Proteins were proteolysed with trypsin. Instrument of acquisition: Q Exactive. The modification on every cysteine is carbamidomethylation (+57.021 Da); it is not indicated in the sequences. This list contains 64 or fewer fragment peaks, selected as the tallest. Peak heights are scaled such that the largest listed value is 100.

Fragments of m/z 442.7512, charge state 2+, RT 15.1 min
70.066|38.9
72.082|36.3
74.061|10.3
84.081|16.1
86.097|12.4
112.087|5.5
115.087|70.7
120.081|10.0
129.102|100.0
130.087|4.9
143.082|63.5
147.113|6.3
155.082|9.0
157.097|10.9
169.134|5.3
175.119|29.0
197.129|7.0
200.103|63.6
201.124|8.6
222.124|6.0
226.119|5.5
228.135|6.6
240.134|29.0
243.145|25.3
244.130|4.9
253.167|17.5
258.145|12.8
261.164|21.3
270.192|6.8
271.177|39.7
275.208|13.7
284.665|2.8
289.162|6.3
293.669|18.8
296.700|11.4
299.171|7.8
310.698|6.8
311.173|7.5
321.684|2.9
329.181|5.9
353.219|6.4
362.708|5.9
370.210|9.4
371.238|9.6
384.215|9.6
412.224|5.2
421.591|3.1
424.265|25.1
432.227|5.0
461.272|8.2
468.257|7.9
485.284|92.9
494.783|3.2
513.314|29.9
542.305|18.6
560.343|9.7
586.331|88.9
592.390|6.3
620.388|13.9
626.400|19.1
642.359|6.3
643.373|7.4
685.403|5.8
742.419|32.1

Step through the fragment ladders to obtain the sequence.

At charge 2+, a precursor m/z of 442.7512 gives a neutral mass of 883.488 Da.

We read the y series from the C-terminus, starting from water plus a proton (19.018):
y1 175.119: +156.101 = R
y2 289.162: +114.043 = N
y4 485.284: +196.122 = a gap, perhaps P + V
y5 586.331: +101.047 = T
y6 685.403: +99.072 = V
y7 742.419: +57.016 = G
Last y -> MH+ (whole peptide): 142.08 = maybe A + A

b ladder (N-terminus first), start = proton (1.007):
b2 143.082: +142.075 = maybe A + A
b3 200.103: +57.021 = G
b4 299.171: +99.068 = V

What the steps support is <gap 142.075>GVT<gap 196.122>NR; they leave the rest open.

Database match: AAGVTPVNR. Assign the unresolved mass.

AA accounts for the 142.075 gap (calc. 142.074).
PV accounts for the 196.122 gap (calc. 196.121).
The peptide's calculated mass is 883.488 Da.

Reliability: confident, 99%
Fragment assignments: 70.066 -> imm(P) | 72.082 -> imm(V) | 74.061 -> imm(T) | 112.087 -> imm(R-17) | 115.087 -> a2 | 129.102 -> int(GV-28) | 143.082 -> b2 | 157.097 -> int(GV) | 169.134 -> int(PV-28) | 175.119 -> y1 | 197.129 -> int(PV) | 200.103 -> b3 | 201.124 -> int(VT) | 228.135 -> int(AGV) | 240.134 -> int(GVT-18) | 243.145 -> y4^2 | 258.145 -> int(GVT) | 271.177 -> a4 | 284.665 -> y5-18^2 | 289.162 -> y2 | 293.669 -> y5^2 | 299.171 -> b4 | 311.173 -> int(PVN) | 329.181 -> int(AGVT) | 362.708 -> y7-18^2 | 468.257 -> y4-17 | 485.284 -> y4 | 586.331 -> y5 | 685.403 -> y6 | 742.419 -> y7